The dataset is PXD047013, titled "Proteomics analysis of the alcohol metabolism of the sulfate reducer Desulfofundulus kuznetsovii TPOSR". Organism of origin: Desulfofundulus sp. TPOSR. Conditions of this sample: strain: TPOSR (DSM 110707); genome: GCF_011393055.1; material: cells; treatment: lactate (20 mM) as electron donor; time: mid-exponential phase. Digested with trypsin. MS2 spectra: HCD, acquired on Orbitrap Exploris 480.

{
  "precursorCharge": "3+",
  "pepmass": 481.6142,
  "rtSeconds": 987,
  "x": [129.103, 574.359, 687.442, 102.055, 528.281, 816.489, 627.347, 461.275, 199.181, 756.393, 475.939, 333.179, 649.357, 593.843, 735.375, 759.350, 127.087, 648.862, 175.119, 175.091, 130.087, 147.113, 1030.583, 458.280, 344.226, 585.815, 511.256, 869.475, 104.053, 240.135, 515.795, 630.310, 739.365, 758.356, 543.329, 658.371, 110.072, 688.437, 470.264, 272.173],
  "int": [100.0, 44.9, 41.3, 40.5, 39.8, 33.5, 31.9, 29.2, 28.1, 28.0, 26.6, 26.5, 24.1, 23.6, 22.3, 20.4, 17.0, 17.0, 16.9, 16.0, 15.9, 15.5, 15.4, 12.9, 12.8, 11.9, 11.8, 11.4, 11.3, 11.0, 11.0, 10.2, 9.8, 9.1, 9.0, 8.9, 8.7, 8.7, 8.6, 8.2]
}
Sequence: KQGVDVELLKGEK
Conf.: 0.99
PTMs: none | Formula: C63H111N17O21 | Theoretical neutral mass: 1441.8140 Da | Mass error: +4.7 ppm | Explained intensity: 75% | Bond coverage: 9 of 12 | Measured neutral mass: 1441.821 Da | Order taken from the database: K1-Q2, G3-V4, G11-E12
Peak annotations: [(147.113, "y1"), (333.179, "y3"), (461.275, "y4"), (574.359, "y5"), (687.442, "y6"), (344.226, "y6++"), (816.489, "y7"), (458.280, "y8++"), (1030.583, "y9"), (515.795, "y9++"), (593.843, "y11++"), (528.281, "b5"), (627.347, "b6"), (756.393, "b7"), (869.475, "b8"), (648.862, "b12++"), (129.103, "y1-H2O"), (130.087, "y1-NH3"), (649.357, "y12-NH3++"), (240.135, "b2-NH3"), (511.256, "b5-NH3"), (739.365, "b7-NH3"), (475.939, "parent-NH3+++"), (102.055, "imm E")]